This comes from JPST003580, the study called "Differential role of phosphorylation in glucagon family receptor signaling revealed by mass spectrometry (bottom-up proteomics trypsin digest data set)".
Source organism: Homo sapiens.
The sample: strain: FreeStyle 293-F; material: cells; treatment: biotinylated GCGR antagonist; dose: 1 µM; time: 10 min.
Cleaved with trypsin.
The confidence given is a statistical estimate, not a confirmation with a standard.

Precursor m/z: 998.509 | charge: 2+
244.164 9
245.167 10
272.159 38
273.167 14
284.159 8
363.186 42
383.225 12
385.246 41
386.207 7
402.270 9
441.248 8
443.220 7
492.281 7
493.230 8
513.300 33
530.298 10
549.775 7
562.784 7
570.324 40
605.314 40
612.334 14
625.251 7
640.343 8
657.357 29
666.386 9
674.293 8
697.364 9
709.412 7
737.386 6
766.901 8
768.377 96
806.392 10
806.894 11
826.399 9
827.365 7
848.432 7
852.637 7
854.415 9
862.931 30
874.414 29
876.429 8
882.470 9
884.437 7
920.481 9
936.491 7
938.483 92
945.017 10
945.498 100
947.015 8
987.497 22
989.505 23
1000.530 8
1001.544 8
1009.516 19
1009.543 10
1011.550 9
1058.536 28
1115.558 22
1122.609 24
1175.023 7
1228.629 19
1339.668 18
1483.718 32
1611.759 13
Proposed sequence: (cam)-TLLQGSGC(cam)LAGIYLEDTK [leaning, 75%]
Precursor neutral mass: 1995.003 Da
Annotation: a2 at 244.164, b2 at 272.159, y3 at 363.186, b3 at 385.246, internal-LQGS at 386.207, b4 at 513.300, b5 at 570.324, y5 at 605.314, b6-NH3 at 640.343, b6 at 657.357, b7-NH3 at 697.364, y6 at 768.377, y15++ at 806.392, y15++ isotope at 806.894, y16-NH3++ at 854.415, y16++ at 862.931, b8 at 874.414, y8-H2O at 920.481, y8 at 938.483, b9 at 987.497, p-H2O++ at 989.505, y9 at 1009.516, b10 at 1058.536, b11 at 1115.558, y10 at 1122.609, b12 at 1228.629, y12 at 1339.668, y14 at 1483.718, y15 at 1611.759